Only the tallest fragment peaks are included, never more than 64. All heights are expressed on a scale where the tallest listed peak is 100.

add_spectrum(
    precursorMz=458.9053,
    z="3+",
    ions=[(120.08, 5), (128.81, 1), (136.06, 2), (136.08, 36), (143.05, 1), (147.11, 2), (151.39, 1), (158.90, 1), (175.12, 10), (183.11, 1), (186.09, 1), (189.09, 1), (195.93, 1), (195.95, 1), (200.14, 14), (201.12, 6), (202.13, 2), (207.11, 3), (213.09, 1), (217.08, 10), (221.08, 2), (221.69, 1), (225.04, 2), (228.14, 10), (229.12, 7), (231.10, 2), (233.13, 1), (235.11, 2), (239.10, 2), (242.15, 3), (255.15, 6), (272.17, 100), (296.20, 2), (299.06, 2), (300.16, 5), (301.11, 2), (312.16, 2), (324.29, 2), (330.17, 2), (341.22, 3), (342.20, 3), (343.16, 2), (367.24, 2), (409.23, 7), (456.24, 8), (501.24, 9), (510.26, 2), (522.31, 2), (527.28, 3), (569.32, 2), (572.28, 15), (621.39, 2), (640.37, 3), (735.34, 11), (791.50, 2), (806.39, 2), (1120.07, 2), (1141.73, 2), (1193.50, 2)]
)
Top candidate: NLIDLAYANDPR (prob. 99%)
Chemical formula: C60H95N17O20
Bond coverage: 9 of 11
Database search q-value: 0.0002
Source protein: DnaJ homolog subfamily C member 2 (LOC113502036, A0A7E5WEU6)
Residues: 259-270
Observed mass: 1373.694 Da
Assignments:
  175.12 y1
  272.17 y2
  501.24 y4
  572.28 y5
  735.34 y6
  228.14 b2
  341.22 b3
  456.24 b4
  569.32 b5
  640.37 b6
  255.15 y2-NH3
  200.14 a2
  186.09 int(AN)
  201.12 int(ID-CO)
  207.11 int(AY-CO)
  213.09 int(DP)
  229.12 int(ID)
  235.11 int(AY)
  300.16 int(DLA)
  301.11 int(AND)
  342.20 int(LID)
  136.08 imm(Y)

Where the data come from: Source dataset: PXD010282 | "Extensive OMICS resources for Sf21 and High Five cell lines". Organisms in this study: Spodoptera frugiperda and Trichoplusia ni. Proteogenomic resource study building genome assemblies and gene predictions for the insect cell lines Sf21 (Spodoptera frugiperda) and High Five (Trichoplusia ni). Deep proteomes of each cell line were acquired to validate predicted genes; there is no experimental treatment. Recorded for this sample: strain: High Five; material: cells; extract: tryptic peptides, high pH reversed-phase prefractionated; method: MaxQuant Andromeda peak list, HCD FTMS. The digestion used trypsin. Multiply charged fragments may be listed at their singly charged m/z, since the data were charge-deconvoluted.